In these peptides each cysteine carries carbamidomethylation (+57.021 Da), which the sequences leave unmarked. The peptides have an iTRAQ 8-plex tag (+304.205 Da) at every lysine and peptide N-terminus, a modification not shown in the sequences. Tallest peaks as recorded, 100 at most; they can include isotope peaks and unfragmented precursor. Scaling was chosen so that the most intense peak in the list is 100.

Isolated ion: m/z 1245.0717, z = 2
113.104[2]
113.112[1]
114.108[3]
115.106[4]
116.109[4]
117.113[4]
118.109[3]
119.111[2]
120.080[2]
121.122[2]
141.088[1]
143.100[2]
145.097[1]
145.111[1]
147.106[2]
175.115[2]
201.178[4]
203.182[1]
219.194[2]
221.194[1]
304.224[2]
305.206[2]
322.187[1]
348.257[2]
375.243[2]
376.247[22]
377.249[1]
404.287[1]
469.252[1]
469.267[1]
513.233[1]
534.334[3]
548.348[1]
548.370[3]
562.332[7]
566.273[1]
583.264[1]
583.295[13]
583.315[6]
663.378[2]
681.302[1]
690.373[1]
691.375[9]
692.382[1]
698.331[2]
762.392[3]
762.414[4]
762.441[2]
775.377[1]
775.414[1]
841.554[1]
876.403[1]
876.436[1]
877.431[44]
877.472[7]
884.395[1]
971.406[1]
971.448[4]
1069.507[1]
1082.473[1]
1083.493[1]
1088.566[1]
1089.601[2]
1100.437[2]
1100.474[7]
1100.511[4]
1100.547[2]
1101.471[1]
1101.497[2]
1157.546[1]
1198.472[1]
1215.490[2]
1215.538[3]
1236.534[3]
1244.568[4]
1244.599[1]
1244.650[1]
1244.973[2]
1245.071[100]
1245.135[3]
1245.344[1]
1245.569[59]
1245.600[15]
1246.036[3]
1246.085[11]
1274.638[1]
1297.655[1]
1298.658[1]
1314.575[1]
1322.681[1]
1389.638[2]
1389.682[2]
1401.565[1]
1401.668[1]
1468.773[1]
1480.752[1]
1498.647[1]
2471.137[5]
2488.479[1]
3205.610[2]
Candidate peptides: {"AWEADPNSVDESWDNFFR": "firm, 99%"}
Theoretical neutral mass: 2488.1238 Da
Bonds covered: 14 of 17
Measured neutral mass: 2488.129 Da
Assignments: y2 +FR 322.187, y3 +F 469.252, y4 +N 583.295, y5 +D 698.331, y6 +W 884.395, y7 +S 971.448, y8 +E 1100.474, y9 +D 1215.490, y10 +V 1314.575, b1 +A 376.247, b2 +W 562.332, b3 +E 691.375, b4 +A 762.414, b5 +D 877.431, b9 1274.638, b10 +D 1389.638, y4-NH3 566.273, y5-NH3 681.302, y8-H2O 1082.473, y9-NH3 1198.472, y12-NH3 1498.647, b8-H2O 1157.546, a1 348.257, a2 534.334, a3 663.378, precursor-NH3++ 1236.534, precursor++ 1245.071, tag reporter 113.104, tag reporter 113.112, tag reporter 114.108, tag reporter 115.106, tag reporter 116.109, tag reporter 117.113, tag reporter 118.109, tag reporter 119.111, tag reporter 121.122, b1 isotope 377.249, b3 isotope 692.382, y8 isotope 1101.471, precursor++ isotope 1245.569

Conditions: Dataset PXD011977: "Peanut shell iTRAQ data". The sample material stems from Arachis hypogaea. The sample: run type: fraction series; material: shell; extract: high-pH reversed-phase peptide fraction; itraq channels: mixed treatment conditions. The peptides result from digestion with trypsin. Acquisition instrument: TripleTOF 5600.